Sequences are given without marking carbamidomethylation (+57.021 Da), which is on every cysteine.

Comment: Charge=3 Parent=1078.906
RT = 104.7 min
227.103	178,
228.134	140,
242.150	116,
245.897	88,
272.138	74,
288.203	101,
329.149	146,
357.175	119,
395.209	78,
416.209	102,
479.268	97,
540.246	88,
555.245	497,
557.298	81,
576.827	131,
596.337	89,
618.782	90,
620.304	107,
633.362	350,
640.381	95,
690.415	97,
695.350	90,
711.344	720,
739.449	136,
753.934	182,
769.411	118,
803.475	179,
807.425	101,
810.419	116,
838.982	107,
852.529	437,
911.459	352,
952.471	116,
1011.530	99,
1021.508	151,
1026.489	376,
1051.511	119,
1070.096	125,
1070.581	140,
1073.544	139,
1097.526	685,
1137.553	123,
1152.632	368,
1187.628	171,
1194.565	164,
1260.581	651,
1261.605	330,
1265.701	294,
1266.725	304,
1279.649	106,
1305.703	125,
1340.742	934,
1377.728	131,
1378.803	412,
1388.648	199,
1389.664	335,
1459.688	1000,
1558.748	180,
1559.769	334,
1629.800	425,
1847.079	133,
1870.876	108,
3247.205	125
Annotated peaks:
- y12, 1459.688
- b24++, 1340.742
- y5, 711.344
- y9, 1097.526
- y10, 1260.581
- y4, 555.245
- b7, 852.529
- y14, 1629.800
- b12, 1378.803
- y8, 1026.489
- b10, 1152.632
- y7, 911.459
- b11++, 633.362
- b11, 1265.701
- y11, 1388.648
- b13++, 753.934
- y13, 1558.748
- b14++, 803.475
- internal-PE, 227.103
- y2, 329.149
- internal-QV, 228.134
- b6, 739.449
- b17, 1847.079
- b10++, 576.827
- internal-QDL, 357.175
- internal-IQ, 242.150
- y6, 810.419
- b15++, 838.982
Possible peptides:
  VIQRLEIGQDLIQVAVAQYADTVRPEFY: very strong, 99%
Molecular formula: C147H232N38O44
Share of listed intensity explained: 67%
Cleavages seen: 18 of 27
Protein match: Collagen alpha-3(VI) chain (COL6A3, P12111)
Location: 471-498
Measured neutral mass: 3233.696 Da
Stretches of unproven order: V1-E6, G8-D10, P25-E26, F27-Y28

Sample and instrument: Sample origin: Homo sapiens. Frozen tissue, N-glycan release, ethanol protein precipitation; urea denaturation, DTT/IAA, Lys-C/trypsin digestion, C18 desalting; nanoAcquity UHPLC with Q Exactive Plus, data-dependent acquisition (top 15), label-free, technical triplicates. Recorded for this sample: material: lung tissue; clinical group: lung adenocarcinoma tumor; method: nanoLC-MS/MS, Q Exactive Plus, data-dependent, label-free. Note that fragmentation was by HCD.